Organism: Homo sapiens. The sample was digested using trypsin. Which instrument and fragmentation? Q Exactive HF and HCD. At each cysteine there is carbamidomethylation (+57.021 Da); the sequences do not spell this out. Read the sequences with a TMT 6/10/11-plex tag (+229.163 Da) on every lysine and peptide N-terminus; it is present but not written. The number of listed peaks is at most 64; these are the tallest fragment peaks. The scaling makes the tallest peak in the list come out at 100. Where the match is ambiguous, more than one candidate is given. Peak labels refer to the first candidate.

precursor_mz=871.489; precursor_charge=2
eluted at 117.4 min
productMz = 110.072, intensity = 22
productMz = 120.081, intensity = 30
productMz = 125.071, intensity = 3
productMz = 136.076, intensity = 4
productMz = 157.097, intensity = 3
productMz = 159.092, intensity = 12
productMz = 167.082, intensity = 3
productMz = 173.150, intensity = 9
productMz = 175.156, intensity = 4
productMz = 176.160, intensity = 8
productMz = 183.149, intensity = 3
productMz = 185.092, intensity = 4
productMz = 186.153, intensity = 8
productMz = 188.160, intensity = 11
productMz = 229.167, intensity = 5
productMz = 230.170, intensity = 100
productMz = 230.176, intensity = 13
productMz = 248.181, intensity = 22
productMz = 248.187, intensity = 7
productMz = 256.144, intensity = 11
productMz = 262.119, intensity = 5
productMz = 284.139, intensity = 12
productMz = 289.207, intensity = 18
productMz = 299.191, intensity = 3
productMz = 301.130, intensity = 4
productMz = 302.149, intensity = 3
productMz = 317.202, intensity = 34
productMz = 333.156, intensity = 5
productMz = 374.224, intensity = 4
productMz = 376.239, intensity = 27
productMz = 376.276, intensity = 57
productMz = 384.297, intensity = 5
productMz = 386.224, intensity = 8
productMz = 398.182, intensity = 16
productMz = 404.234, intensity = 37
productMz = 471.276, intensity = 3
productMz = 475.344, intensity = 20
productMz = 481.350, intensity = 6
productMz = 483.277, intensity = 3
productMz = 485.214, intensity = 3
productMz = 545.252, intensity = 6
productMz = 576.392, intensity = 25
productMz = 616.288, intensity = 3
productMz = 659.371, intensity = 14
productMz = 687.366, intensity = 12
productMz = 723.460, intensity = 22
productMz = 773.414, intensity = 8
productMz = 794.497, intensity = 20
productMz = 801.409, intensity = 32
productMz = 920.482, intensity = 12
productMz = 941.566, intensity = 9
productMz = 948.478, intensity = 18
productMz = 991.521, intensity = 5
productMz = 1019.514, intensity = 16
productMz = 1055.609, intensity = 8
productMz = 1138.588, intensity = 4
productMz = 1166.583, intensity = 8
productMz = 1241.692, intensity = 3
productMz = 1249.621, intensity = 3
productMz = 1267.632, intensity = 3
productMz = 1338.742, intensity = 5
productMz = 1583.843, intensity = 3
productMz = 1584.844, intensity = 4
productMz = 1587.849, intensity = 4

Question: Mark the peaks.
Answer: imm. F 120.081 | internal SP-CO 157.097 | imm. W 159.092 | internal SP-H2O 167.082 | internal SP 185.092 | whole tag 230.170 | internal PW-CO 256.144 | internal NF 262.119 | internal PW 284.139 | a1 289.207 | internal WN 301.130 | b1 317.202 | internal NFA 333.156 | a2 376.239 | y1 376.276 | b2-H2O 386.224 | internal PWN 398.182 | b2 404.234 | y2 475.344 | b3-H2O 483.277 | internal SPWN 485.214 | internal PWNF 545.252 | y3 576.392 | internal PWNFA 616.288 | a4 659.371 | b4 687.366 | y4 723.460 | a5 773.414 | y5 794.497 | b5 801.409 | a6 920.482 | y6 941.566 | b6 948.478 | a7 991.521 | b7 1019.514 | y7 1055.609 | a8 1138.588 | b8 1166.583 | y8 1241.692 | b9-H2O 1249.621 | b9 1267.632 | y9 1338.742

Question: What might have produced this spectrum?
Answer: SSPWNFAFTVK (0.99)

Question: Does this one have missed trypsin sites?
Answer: No site was missed.